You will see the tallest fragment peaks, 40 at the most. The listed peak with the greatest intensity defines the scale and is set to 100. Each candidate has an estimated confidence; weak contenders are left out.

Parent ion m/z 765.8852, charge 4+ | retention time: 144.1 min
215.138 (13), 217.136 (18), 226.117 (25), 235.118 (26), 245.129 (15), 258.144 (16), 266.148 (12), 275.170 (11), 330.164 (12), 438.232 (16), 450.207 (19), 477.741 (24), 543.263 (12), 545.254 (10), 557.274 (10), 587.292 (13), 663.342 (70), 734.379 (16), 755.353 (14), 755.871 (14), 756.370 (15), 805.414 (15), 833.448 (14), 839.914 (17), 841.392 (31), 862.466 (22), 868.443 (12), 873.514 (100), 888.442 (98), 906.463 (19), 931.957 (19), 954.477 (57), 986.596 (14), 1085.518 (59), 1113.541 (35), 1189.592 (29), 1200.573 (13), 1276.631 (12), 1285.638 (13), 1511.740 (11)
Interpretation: SPQHPFFLMLSPPAPHSPWTAAPQYQK
Probability correct: 0.99
Elemental formula: C145H206N36O36S
Share of listed intensity explained: 69%
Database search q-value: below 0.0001
Protein: N-acetylglucosamine-6-sulfatase (gnsb, A0A671YUG8)
Protein's organism: Sparus aurata
Measured neutral mass: 3059.512 Da
Annotated peaks: 275.17: y_2, 438.23: y_3, 663.34: y_5, 734.38: y_6, 805.41: y_7, 906.46: y_8, 1189.59: y_10, 1276.63: y_11, 755.87: y_13++, 839.91: y_15++, 888.44: y_16++, 931.96: y_17++, 450.21: b_4, 841.39: b_7, 954.48: b_8, 477.74: b_8++, 1085.52: b_9, 543.26: b_9++, 1285.64: b_11, 258.14: y_2-NH3, 226.12: internal PQ, 235.12: internal HP, 245.13: internal PF, 266.15: internal PPA, 587.29: internal PPAPHS, 756.37: y_13++ 13C

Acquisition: The sample comes from Sparus aurata. Experimental condition: material: skin mucus; treatment: hypoxia. Digestion was done with trypsin. Data acquired on Q Exactive.